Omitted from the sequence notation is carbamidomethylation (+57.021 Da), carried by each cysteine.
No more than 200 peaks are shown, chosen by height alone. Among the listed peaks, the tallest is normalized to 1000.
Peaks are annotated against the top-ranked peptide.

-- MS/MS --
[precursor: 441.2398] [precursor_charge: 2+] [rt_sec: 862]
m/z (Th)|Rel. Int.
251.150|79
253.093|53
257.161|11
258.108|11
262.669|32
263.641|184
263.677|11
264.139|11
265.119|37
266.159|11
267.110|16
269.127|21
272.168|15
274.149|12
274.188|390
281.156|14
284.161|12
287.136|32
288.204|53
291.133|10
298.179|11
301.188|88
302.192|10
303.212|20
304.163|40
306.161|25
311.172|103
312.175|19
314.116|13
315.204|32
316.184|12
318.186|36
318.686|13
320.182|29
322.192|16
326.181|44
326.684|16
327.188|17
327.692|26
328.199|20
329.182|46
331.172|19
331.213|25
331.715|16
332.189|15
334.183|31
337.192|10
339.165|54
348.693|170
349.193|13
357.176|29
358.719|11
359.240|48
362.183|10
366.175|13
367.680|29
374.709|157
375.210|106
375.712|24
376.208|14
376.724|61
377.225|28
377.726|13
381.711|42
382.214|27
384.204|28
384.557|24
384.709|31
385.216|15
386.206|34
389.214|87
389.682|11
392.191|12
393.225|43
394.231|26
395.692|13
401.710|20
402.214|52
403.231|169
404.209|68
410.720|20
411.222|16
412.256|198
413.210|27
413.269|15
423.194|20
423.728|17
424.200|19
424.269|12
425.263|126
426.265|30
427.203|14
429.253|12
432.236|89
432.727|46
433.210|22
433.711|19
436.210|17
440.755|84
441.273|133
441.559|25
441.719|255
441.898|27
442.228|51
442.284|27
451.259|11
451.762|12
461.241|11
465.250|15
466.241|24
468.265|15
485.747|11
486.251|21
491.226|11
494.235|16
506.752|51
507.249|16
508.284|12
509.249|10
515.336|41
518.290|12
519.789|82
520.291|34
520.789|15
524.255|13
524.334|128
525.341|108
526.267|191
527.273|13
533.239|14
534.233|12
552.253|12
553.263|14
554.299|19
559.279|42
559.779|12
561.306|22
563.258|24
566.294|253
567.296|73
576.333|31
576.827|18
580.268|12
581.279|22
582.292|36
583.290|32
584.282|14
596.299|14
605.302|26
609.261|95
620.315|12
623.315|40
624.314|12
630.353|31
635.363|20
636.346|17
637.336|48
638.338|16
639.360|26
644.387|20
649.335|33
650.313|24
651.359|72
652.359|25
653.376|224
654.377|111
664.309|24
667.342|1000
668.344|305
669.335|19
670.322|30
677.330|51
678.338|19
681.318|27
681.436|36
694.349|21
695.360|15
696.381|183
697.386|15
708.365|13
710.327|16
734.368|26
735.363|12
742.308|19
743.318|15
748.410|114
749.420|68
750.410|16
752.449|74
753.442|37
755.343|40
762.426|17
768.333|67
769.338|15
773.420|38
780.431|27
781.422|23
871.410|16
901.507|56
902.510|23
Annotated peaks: 304.163 y2 +ER | 403.231 y3 +V | 566.294 y4 +Y | 667.342 y5 +T | 780.431 y6 +L | 316.184 b3 +TLT | 287.136 y2-NH3 | 385.216 y3-H2O | 386.206 y3-NH3 | 649.335 y5-H2O | 650.313 y5-NH3 | 762.426 y6-H2O | 381.711 y6-H2O 2+ | 298.179 b3-H2O | 461.241 b4-H2O | 432.236 precursor-H2O 2+ | 432.727 precursor-NH3 2+ | 382.214 y6-H2O 2+ M+1 | 567.296 y4 M+1 | 668.344 y5 M+1
Ranking:
#1 TLTYVER [confident]
Mods: none
Chemical formula: C39H64N10O13
Theoretical neutral mass: 880.4654 Da
Bonds covered: 5 of 6
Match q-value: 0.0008
Protein match: ABC transporter, ATP-binding protein (MXAN_0554, Q1DEV0)
Organism: Myxococcus xanthus
Precursor neutral mass: 880.465 Da
Order taken from the database: E6-R7

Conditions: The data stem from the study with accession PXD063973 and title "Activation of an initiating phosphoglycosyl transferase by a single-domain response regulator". Organism of origin: Myxococcus xanthus DK 1622. Experimental condition: strain: DK1622 background; material: cells. Proteins were proteolysed with trypsin. Acquisition details: instrument Orbitrap Exploris 480, fragmentation HCD.